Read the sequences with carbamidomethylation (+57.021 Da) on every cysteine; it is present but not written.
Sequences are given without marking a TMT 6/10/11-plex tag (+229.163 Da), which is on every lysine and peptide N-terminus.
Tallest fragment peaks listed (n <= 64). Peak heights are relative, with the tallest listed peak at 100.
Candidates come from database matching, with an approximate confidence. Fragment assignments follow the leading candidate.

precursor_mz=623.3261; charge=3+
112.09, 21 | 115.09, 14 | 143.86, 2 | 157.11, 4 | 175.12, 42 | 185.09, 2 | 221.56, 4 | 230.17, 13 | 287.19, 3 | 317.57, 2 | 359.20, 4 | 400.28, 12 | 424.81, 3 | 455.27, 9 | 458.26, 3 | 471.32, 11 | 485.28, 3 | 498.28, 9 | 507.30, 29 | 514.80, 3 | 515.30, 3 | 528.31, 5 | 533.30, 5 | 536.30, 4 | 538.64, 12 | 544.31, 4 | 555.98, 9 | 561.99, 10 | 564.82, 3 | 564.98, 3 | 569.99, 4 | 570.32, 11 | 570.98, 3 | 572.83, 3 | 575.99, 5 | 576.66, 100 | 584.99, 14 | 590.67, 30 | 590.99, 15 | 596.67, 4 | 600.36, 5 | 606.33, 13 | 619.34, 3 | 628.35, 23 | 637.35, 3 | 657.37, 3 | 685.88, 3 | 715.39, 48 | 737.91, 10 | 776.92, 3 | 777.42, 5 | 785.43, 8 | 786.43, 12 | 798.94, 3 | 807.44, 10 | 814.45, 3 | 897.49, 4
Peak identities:
715.39 b5
175.12 y1
590.67 precursor-H3PO4+++
628.35 b10-H3PO4++
112.09 Imm-R-NH3
230.17 intact tag
400.28 b2
471.32 b3
498.28 y4-NH3
528.31 y9-H3PO4++
600.36 b4
157.11 y1-H2O
897.49 b7-H2O
359.20 int. TRT
536.30 b8++
814.45 b6
515.30 y4
287.19 b1
Putative IDs:
* GLAEDVTRTT[+79.9663]PSRR | moderate
* GLAEDVTRT[+79.9663]TPSRR | very low
* GLAEDVT[+79.9663]RTTPSRR | very low
The peaks do not settle the modification site.
Protein match: Paralemmin-1 (Palm, Q9Z0P4)
Protein positions: 257-270
Species: Mus musculus
Measured neutral mass: 1866.956 Da

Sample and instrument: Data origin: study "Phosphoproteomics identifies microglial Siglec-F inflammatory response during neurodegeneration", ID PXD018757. Species: Mus musculus. Conditions of this sample: method: TMT labelled, phosphopeptide enrichment, LC-MS/MS. Protease: trypsin. The experiment used HCD for fragmentation.